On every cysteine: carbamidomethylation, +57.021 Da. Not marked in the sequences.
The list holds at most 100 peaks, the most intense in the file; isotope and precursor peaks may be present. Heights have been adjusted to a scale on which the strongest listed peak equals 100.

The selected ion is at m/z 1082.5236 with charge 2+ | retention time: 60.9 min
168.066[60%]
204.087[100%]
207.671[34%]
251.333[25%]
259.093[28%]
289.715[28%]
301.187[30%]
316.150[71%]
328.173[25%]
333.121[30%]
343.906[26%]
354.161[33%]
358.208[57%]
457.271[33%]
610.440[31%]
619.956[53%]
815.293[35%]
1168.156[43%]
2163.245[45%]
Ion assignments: y(3) +PGK (301.187), y(4) +G (358.208), y(5) +V (457.271), b(3) +SVE (316.150)
What it could be:
- SVEYMAAQGVEHLYEVGPGK: 0.60

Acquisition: Sample details: organism: Bacillus sp. The peptides result from digestion with trypsin.